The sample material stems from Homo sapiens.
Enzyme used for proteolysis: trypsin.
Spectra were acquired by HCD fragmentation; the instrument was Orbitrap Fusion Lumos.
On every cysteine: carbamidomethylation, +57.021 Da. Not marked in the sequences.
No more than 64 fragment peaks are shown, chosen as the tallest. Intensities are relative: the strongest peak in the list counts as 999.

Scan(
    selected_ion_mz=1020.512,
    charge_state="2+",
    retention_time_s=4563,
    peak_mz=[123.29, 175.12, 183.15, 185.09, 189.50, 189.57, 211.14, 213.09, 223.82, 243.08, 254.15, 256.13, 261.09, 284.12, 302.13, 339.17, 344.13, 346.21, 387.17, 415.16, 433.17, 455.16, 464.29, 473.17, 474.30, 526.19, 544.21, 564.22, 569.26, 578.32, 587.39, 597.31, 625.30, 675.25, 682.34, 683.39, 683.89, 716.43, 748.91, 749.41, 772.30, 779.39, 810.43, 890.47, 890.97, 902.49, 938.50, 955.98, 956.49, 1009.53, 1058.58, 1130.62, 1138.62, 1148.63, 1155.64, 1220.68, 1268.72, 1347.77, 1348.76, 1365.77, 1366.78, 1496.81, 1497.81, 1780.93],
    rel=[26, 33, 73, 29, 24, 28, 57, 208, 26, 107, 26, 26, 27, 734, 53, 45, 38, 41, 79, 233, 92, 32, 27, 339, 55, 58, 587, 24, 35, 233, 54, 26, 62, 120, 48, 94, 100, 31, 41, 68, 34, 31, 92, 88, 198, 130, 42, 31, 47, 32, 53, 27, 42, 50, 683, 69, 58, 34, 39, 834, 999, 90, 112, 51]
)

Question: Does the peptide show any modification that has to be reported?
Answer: Yes, this peptide carries acetylation on the N-terminus.

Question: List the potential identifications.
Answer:
- [Acetyl]-SMPDAMPLPGVGEELKQAK [0.99]

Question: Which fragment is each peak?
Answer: y3 at 346.21 | y4 at 474.30 | y5 at 587.39 | y6 at 716.43 | y8 at 902.49 | y10 at 1058.58 | y11 at 1155.64 | y11++ at 578.32 | y12 at 1268.72 | y13 at 1365.77 | y13++ at 683.39 | y14 at 1496.81 | y14++ at 748.91 | y17++ at 890.47 | y18++ at 955.98 | b2 at 261.09 | b4 at 473.17 | b5 at 544.21 | b6 at 675.25 | b7 at 772.30 | y13-H2O at 1347.77 | y13-NH3 at 1348.76 | b2-H2O at 243.08 | b4-H2O at 455.16 | b5-H2O at 526.19 | int. PL-CO at 183.15 | int. PD-CO at 185.09 | int. PL at 211.14 | int. PD at 213.09 | int. PGV at 254.15 | int. PDA at 284.12 | int. MPD at 344.13 | int. MPDA at 415.16 | int. PLPGV at 464.29 | int. PGVGEE at 569.26 | int. PDAMPL at 625.30 | y13++ M+1 at 683.89 | y14++ M+1 at 749.41 | y13 M+1 at 1366.78 | y14 M+1 at 1497.81

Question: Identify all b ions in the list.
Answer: b2, b4, b5, b6 and b7.

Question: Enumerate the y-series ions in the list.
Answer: y3, y4, y5, y6, y8, y10, y11, y12, y13, y14, y17 and y18.

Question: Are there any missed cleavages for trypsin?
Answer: 1, located after K16.

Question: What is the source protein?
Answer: S-adenosylhomocysteine hydrolase-like protein 1 (AHCYL1, O43865), residues 2 to 20.